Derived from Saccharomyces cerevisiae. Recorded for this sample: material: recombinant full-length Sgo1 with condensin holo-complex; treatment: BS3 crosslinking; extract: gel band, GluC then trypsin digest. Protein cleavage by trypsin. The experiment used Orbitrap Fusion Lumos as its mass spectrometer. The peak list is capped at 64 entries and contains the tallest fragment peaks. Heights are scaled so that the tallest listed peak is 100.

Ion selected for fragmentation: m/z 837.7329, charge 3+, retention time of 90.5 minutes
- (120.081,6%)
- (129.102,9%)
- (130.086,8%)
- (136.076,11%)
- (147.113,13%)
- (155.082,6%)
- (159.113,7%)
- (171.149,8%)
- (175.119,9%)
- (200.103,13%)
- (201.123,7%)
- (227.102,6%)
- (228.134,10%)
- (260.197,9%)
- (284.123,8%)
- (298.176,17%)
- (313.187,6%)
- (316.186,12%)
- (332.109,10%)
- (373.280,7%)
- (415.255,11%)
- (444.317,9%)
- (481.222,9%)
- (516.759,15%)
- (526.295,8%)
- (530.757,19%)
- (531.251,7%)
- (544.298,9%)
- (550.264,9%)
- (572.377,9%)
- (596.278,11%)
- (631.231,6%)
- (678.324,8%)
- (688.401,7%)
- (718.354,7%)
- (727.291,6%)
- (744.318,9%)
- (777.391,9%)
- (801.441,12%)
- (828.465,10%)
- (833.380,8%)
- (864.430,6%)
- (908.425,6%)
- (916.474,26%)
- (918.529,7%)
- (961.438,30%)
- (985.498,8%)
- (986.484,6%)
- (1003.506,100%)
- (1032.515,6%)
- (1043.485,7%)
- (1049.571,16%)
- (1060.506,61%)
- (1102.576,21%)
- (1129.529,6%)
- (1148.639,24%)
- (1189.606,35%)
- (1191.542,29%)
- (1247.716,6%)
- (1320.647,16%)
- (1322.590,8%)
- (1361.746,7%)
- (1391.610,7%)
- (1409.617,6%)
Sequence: GPEPSHIDQVMMSVSDNDQALIK
Estimated confidence: 0.99
Molecular formula: C105H171N29O38S2
Monoisotopic mass: 2510.1781 Da
Share of listed intensity explained: 68%
Bonds covered: 17 of 22
Species: Saccharomyces cerevisiae
Order not shown by the fragments: G1-P2, P4-I7, N17-D18
Identified fragments: 147.113 -> y1, 260.197 -> y2, 373.280 -> y3, 444.317 -> y4, 572.377 -> y5, 801.441 -> y7, 916.474 -> y8, 1003.506 -> y9, 1102.576 -> y10, 1189.606 -> y11, 1320.647 -> y12, 155.082 -> b2, 284.123 -> b3, 718.354 -> b7, 833.380 -> b8, 961.438 -> b9, 481.222 -> b9²⁺, 1060.506 -> b10, 530.757 -> b10²⁺, 1191.542 -> b11, 596.278 -> b11²⁺, 1322.590 -> b12, 1409.617 -> b13, 129.102 -> y1-H2O, 130.086 -> y1-NH3, 985.498 -> y9-H2O, 986.484 -> y9-NH3, 1043.485 -> b10-NH3, 1391.610 -> b13-H2O, 1032.515 -> a10, 200.103 -> QA internal, 227.102 -> PE internal, 228.134 -> QV internal, 313.187 -> QAL internal, 550.264 -> PSHID internal, 678.324 -> PSHIDQ internal